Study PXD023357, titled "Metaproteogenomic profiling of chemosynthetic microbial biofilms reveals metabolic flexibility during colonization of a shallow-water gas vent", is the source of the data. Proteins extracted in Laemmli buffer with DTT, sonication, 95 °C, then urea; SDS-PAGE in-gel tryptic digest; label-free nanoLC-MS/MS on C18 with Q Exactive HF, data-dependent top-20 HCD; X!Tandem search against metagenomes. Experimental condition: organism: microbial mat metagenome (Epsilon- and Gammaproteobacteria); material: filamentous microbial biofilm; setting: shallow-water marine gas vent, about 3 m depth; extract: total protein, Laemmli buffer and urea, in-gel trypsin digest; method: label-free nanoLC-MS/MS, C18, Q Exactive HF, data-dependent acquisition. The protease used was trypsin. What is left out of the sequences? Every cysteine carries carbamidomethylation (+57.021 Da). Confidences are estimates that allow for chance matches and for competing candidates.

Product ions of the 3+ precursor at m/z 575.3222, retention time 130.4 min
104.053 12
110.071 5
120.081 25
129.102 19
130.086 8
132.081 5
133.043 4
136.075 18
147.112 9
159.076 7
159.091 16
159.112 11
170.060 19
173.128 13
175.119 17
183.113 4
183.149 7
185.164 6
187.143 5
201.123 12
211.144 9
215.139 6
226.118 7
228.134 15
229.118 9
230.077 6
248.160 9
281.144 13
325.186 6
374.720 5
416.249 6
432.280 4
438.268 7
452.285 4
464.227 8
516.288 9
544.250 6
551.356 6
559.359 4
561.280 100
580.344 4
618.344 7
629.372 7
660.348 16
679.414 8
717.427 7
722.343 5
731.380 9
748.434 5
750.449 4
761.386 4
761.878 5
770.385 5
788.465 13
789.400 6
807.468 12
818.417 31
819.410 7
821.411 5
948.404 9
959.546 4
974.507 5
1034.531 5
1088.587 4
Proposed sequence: INPLIGAAGVSAVPM[Oxidation]AAR (75%) / INPLIGAAGVSAVPMSAR (10%)
More than one peptide fits the precursor and some of the fragments.
Neutral mass: 1722.945 Da
Annotation, assuming the first: immonium M 104.053, int(SA) 159.076, y1 175.119, int(PL-CO) 183.149, int(PL) 211.144, b2 228.134, y5^2 281.144, b3 325.186, b4 438.268, int(PLIGA) 452.285, y4 464.227, y5-NH3 544.250, b5 551.356, y5 561.280, y6 660.348, b7 679.414, y7 731.380, b8 750.449, b9 807.468, y8 818.417, y10 974.507